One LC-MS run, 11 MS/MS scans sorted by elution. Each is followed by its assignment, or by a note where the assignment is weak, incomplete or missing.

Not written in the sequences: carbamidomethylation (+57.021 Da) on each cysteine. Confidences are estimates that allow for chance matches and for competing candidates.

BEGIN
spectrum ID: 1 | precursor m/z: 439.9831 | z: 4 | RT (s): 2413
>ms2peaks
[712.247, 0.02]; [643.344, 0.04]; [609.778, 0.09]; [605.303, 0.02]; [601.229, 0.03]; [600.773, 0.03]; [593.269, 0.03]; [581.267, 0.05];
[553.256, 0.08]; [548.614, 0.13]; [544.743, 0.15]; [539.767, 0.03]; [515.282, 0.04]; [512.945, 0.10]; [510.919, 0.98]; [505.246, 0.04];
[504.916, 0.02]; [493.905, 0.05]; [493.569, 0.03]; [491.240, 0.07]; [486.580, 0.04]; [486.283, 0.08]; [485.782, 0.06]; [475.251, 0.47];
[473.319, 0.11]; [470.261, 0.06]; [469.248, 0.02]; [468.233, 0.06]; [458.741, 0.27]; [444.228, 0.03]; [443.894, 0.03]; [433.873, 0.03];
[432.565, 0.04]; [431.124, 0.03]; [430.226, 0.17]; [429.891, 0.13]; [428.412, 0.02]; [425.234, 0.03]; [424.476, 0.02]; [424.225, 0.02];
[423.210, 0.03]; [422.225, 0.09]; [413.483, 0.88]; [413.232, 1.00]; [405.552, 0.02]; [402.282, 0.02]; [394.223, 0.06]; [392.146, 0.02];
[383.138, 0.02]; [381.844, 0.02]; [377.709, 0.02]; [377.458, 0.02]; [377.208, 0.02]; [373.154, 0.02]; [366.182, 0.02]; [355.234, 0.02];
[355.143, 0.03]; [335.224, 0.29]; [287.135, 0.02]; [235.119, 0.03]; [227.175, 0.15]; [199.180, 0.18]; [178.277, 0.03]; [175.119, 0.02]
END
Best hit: none found
Precursor neutral mass: 1755.903 Da

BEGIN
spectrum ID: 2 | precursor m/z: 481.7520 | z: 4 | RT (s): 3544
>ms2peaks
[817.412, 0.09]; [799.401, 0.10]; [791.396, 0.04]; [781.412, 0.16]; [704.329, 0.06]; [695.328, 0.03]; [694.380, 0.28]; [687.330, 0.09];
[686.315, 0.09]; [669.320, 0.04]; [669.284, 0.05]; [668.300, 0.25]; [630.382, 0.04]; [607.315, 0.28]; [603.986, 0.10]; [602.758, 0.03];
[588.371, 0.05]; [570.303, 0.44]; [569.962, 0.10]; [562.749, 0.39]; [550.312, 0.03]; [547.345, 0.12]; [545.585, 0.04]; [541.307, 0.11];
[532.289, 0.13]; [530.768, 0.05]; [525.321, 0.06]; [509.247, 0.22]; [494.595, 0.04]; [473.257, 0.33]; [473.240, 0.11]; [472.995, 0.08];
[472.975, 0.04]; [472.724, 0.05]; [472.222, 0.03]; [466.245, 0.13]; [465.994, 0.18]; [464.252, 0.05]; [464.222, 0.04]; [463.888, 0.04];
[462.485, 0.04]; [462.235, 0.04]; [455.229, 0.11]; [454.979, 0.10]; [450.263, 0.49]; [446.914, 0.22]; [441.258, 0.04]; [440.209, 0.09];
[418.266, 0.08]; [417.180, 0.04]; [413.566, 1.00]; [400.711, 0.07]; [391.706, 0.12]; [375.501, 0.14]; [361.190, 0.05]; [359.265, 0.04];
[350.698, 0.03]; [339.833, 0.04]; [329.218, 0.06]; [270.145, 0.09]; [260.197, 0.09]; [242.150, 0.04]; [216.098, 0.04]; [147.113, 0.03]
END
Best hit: NTNLQDVRHEEAVASLK (0.99)
Elemental formula: C80H134N26O29
Intensity explained: 30%
Precursor neutral mass: 1922.979 Da
Fragment ions: 147.11 y1+; 216.10 b2+; 242.15 internal AVA; 260.20 y2+; 329.22 y3-H2O+; 350.70 y7-NH3++; 413.57 y11+++; 418.27 y4+; 462.24 b8-H2O++; 494.60 y13+++; 530.77 b9-H2O++; 532.29 y14+++; 588.37 y6+; 603.99 y16+++; 668.30 b6-H2O+; 669.28 b6-NH3+; 686.32 b6+; 695.33 b12-H2O++; 704.33 b12++

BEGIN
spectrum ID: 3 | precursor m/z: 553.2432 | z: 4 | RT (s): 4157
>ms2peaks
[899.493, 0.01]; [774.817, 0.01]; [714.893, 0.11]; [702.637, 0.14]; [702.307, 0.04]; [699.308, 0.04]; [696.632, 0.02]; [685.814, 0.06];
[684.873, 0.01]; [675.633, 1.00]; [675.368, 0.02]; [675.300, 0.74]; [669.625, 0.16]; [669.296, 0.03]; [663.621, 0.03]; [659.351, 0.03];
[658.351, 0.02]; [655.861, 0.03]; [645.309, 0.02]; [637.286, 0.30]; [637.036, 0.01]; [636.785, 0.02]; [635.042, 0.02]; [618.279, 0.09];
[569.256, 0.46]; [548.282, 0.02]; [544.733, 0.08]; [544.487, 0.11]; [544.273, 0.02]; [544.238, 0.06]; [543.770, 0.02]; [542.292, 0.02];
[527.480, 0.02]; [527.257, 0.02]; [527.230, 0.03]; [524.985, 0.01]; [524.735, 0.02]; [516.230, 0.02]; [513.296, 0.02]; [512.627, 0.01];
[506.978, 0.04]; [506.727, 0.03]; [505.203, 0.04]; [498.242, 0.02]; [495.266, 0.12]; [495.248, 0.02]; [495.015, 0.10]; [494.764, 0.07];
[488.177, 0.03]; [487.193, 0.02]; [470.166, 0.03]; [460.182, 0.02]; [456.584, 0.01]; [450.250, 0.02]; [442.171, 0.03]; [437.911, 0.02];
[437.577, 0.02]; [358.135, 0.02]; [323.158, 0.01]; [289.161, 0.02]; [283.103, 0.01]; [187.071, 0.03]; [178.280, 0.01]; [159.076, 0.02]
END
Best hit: N[Deamidated]ANGFPYREEEEGAFGEHR (0.50); or NAN[Deamidated]GFPYREEEEGAFGEHR (0.40)
Too few site-determining ions to place the modification firmly.
Precursor neutral mass: 2208.944 Da
Fragment ions, taking the likeliest candidate: 159.08 a2+; 187.07 b2+; 283.10 b3-H2O+; 323.16 y5++; 358.14 b4+; 487.19 b5-H2O+; 488.18 b5-NH3+; 498.24 y4+; 505.20 b5+; 506.73 y17++++; 506.98 y17++++ 13C; 516.23 y9++; 544.24 internal REEE; 569.26 y14+++; 618.28 y15+++; 637.29 y16+++; 645.31 y5+; 675.30 y17+++; 675.63 y17+++ 13C; 774.82 b14-NH3++

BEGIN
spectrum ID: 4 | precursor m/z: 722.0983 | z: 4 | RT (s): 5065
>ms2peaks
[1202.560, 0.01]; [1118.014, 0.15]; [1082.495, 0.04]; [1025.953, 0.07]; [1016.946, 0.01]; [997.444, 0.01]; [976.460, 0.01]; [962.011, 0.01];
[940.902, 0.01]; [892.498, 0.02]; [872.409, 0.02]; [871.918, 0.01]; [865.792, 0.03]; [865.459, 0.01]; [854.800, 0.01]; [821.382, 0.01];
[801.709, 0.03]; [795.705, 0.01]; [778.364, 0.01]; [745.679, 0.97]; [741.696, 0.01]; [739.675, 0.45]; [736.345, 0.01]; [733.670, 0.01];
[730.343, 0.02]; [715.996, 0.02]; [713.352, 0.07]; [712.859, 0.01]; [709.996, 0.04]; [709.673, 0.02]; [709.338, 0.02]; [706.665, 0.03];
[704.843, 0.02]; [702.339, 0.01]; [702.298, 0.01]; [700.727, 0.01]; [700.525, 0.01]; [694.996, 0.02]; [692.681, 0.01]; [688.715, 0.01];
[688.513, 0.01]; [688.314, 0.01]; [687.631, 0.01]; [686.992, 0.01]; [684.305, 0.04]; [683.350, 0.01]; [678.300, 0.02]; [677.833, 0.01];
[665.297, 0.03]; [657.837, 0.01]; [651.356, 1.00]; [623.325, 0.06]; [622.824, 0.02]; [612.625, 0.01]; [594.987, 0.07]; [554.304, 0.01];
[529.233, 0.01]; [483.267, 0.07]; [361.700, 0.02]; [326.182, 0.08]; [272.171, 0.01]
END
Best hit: RP[Oxidation]GTGGGYRMDGW[Trp->Kynurenin]GGPEELGLAPAPNPR (0.15); or RPGTGGGYRM[Oxidation]DGW[Trp->Kynurenin]GGPEELGLAPAPNPR (0.15)
Too few site-determining ions to place the modification firmly.
Precursor neutral mass: 2884.364 Da
Fragment ions, taking the likeliest candidate: 272.17 y2+; 326.18 y6++; 361.70 y7++; 483.27 y4+; 554.30 y5+; 651.36 y6+; 665.30 b19+++; 684.31 b20+++; 745.68 b22+++; 801.71 b24+++; 892.50 y9+; 940.90 b18++; 997.44 b19++; 1016.95 b20-H2O++; 1025.95 b20++; 1082.50 b21++; 1118.01 b22++

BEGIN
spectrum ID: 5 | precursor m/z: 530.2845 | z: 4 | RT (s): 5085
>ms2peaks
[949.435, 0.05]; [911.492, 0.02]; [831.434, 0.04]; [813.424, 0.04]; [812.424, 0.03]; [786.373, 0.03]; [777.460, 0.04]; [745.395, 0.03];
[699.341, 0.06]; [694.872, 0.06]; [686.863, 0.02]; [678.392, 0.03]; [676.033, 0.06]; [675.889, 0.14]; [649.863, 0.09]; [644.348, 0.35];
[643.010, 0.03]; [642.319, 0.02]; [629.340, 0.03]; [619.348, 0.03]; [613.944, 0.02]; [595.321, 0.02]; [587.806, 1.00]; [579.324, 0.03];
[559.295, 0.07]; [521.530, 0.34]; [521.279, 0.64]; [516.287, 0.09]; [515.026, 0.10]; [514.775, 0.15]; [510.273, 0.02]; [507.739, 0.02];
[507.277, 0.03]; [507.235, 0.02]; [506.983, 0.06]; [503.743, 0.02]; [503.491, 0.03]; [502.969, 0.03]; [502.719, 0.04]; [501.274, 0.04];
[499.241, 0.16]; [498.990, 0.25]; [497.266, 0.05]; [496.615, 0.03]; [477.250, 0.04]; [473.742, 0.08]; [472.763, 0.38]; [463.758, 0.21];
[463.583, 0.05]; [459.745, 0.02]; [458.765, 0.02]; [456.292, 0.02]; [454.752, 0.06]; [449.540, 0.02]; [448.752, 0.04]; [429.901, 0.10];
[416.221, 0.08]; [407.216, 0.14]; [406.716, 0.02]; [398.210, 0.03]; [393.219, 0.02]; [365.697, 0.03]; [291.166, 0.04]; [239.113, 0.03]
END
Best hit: FRPIDTTLGEEQVELSRK (0.90)
Elemental formula: C92H152N26O31
Intensity explained: 46%
Precursor neutral mass: 2117.109 Da
Fragment ions: 365.70 b6++; 407.22 b7-H2O++; 416.22 b7++; 429.90 y11+++; 463.58 y12+++; 463.76 b8-H2O++; 472.76 b8++; 497.27 y13+++; 501.27 b9++; 559.30 y9++; 587.81 y10++; 629.34 b5+; 644.35 y11++; 694.87 y12++; 745.40 y13++; 813.42 b7-H2O+; 831.43 b7+

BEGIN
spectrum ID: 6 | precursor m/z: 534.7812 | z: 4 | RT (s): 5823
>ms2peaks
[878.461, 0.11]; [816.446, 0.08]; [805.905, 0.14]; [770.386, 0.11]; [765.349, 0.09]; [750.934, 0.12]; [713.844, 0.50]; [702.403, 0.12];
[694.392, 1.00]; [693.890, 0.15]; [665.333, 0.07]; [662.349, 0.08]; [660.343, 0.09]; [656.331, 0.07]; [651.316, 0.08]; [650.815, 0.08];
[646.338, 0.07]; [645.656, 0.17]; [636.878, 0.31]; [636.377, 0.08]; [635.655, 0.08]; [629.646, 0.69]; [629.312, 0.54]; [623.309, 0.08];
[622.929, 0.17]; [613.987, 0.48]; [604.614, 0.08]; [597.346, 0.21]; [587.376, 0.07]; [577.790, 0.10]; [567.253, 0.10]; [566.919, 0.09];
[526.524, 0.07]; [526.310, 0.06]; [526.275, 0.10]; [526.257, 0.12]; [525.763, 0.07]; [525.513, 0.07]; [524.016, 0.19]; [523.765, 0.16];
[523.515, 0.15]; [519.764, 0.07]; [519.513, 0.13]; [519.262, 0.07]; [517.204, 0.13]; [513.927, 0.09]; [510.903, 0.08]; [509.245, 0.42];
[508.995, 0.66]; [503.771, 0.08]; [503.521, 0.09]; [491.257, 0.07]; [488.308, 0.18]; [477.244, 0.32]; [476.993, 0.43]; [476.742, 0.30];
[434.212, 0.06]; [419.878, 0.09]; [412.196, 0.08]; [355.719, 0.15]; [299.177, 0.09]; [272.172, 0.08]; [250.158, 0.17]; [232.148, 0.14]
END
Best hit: no peptide assigned
Precursor neutral mass: 2135.096 Da

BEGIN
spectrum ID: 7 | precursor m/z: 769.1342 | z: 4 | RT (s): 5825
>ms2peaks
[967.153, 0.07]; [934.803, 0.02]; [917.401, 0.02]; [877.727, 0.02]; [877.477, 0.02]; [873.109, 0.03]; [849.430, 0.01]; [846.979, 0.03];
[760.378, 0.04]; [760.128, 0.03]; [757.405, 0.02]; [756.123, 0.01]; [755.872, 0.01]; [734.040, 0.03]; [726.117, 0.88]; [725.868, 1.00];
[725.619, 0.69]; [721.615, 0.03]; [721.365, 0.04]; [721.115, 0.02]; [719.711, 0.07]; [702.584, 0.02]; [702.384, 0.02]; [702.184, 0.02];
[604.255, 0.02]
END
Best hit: no confident match
Precursor neutral mass: 3072.508 Da

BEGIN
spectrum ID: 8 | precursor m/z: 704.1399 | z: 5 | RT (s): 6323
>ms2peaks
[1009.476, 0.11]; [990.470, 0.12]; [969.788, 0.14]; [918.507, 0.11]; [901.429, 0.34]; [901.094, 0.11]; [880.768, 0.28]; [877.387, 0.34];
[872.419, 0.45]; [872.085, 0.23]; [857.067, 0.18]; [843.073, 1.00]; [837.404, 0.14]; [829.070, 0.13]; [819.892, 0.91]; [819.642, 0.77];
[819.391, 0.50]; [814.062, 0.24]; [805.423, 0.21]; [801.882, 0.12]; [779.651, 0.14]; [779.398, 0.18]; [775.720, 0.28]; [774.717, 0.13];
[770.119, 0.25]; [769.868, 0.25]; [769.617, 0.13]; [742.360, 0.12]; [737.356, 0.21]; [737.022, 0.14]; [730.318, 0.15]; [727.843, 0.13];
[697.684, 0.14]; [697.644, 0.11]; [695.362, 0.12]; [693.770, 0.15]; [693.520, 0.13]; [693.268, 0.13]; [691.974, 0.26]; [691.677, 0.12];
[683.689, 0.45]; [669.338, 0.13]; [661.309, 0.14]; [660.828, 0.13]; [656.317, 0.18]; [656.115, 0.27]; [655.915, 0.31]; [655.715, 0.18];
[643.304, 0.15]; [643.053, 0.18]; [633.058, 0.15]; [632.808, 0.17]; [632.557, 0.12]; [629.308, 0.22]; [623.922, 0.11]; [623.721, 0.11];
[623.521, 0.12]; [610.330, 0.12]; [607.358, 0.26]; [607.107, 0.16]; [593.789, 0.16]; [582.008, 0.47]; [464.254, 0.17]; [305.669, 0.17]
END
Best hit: LQ[Deamidated]AQCQFLSDGYVAHLGQLEAGSHSHAPSGPPR (0.40); or LQAQ[Deamidated]CQFLSDGYVAHLGQLEAGSHSHAPSGPPR (0.25); or LQAQCQ[Deamidated]FLSDGYVAHLGQLEAGSHSHAPSGPPR (0.20)
Too few site-determining ions to place the modification firmly.
Precursor neutral mass: 3515.663 Da
Fragment ions, taking the likeliest candidate: 305.67 y6++; 593.79 y12++; 610.33 y6+; 629.31 y13++; 655.72 y31^5; 655.92 y31^5 13C; 656.12 y31^5 13C2; 656.32 y31^5 13C3; 669.34 y20+++; 730.32 b6+; 775.72 y23+++; 814.06 y24+++; 843.07 y25+++; 877.39 b7+; 880.77 y26+++; 969.79 b27+++; 990.47 b8+; 1009.48 b18++

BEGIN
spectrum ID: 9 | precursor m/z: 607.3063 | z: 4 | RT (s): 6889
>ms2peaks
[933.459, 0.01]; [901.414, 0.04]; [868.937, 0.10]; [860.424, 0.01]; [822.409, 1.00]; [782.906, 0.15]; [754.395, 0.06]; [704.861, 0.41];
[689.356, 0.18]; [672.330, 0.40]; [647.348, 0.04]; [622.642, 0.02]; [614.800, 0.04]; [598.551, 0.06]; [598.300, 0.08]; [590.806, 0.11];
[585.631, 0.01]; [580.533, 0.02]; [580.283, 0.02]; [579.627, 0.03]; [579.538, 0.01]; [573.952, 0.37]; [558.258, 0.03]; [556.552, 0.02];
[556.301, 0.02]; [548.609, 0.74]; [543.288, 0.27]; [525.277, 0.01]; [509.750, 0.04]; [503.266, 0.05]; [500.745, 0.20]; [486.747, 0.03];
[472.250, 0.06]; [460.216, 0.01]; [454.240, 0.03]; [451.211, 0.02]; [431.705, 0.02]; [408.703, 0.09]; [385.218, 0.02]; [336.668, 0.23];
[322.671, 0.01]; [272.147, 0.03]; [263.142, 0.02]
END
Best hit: RIDSAEW[Trp->Kynurenin]GVDLPSVEAQLGSHR (0.40)
Precursor neutral mass: 2425.196 Da
Fragment ions: 263.14 b5-H2O++; 272.15 b5++; 336.67 b6++; 385.22 b3+; 431.71 b7++; 451.21 b8-H2O++; 454.24 b4-H2O+; 460.22 b8++; 472.25 b4+; 500.75 b9-H2O++; 503.27 y14+++; 509.75 b9++; 525.28 b5-H2O+; 543.29 b5+; 558.26 b10-H2O++; 585.63 y16+++; 590.81 y11++; 614.80 b11-H2O++; 647.35 y12++; 672.33 b6+; 704.86 y13++; 754.40 y14++; 782.91 y15++; 868.94 y16-H2O++; 901.41 b8-H2O+; 933.46 y17-H2O++

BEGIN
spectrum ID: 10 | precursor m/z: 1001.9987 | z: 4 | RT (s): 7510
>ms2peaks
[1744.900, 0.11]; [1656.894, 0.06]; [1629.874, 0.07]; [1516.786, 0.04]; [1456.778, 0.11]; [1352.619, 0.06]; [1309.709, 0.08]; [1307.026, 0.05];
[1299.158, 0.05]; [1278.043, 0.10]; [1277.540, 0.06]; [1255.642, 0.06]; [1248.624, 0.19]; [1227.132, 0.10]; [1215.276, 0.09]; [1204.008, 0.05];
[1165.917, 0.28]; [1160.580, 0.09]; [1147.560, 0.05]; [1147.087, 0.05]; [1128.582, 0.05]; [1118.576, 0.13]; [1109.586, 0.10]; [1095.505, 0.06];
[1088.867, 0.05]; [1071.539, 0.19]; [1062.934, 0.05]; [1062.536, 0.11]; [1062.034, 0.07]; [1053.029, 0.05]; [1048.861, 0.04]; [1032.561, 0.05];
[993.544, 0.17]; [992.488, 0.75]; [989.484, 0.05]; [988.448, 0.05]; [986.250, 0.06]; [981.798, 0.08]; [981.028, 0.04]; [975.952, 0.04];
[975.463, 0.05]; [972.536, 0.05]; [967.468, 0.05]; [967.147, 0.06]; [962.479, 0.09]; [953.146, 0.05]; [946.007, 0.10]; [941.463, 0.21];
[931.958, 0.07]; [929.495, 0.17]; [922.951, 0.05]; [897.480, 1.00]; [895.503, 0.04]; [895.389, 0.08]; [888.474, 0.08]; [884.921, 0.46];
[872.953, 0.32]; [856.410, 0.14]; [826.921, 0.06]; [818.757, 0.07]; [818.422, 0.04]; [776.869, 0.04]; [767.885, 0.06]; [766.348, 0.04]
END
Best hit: IM[Oxidation]TFPQQREPYSGPTLFLLGGNSTYVQPSHHSEIR isolated at M+1 (0.75); or IMTFP[Oxidation]QQREPYSGPTLFLLGGNSTYVQPSHHSEIR isolated at M+1 (0.10)
Too few site-determining ions to place the modification firmly.
Precursor neutral mass: 4003.966 Da (M+1 peak)
Fragment ions, taking the likeliest candidate: 818.42 y22+++; 818.76 y22+++ 13C; 856.41 y15++; 884.92 y16++; 922.95 b16-H2O++; 931.96 b16++; 941.46 y17++; 953.15 y26+++; 962.48 y8+; 989.48 y18-NH3++; 1053.03 b18-H2O++; 1062.03 b18++; 1062.54 y19-H2O++; 1071.54 y19++; 1118.58 b19++; 1147.09 b20++; 1147.56 b9+; 1165.92 y31+++; 1227.13 y22++; 1248.62 y33+++; 1255.64 y23++; 1299.16 y24++

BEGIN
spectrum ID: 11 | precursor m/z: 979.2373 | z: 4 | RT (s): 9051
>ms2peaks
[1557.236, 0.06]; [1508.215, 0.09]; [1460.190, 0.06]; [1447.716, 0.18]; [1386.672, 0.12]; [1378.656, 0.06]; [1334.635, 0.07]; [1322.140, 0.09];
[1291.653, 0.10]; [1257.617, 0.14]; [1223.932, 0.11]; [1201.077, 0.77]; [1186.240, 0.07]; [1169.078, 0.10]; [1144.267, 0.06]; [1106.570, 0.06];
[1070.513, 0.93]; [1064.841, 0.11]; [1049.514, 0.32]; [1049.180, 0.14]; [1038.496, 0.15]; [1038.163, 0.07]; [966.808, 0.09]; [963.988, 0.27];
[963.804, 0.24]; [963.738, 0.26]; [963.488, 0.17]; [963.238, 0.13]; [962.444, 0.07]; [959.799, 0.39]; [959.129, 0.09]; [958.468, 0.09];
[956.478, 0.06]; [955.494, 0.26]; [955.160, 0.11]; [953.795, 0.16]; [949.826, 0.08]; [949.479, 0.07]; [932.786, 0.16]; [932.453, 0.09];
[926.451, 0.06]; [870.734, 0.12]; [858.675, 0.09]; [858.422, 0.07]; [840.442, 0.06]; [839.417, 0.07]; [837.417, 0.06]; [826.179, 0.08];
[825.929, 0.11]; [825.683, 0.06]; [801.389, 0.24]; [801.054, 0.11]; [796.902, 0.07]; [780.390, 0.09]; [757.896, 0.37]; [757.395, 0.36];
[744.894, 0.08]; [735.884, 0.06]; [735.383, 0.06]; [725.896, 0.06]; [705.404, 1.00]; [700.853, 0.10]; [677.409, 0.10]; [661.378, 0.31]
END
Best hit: GPRPPTVPPPM[Oxidation]QELPDLSHLTEEERNIIM[Dioxidation]AVMDR (0.25); or GPRPPTVPPPM[Oxidation]QELPDLSHLTEEERNIIMAVM[Dioxidation]DR (0.10)
Too few site-determining ions to place the modification firmly.
Precursor neutral mass: 3912.920 Da
Fragment ions, taking the likeliest candidate: 677.41 a7+; 700.85 b13++; 705.40 b7+; 757.40 b14++; 757.90 b14++ 13C; 801.05 y20+++; 801.39 y20+++ 13C; 926.45 y15++; 963.24 p-CH4SO++++; 963.49 b18++; 963.99 b18++ 13C; 1038.16 y26+++; 1038.50 y17++; 1070.51 y27+++; 1201.08 y20++; 1257.62 y21++; 1322.14 y22++; 1508.22 y25++

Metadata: This one is from Mus musculus. Cross-linking mass spectrometry of mouse hippocampal synaptosomes cross-linked with DSSO to map synaptic protein complexes. Three biologically independent replicates were analysed, each fractionated by strong cation exchange. Conditions of this sample: material: hippocampal synaptosomes; treatment: DSSO cross-linking. The proteins were cleaved with trypsin. Spectra were acquired by CID fragmentation; the instrument was LTQ Orbitrap.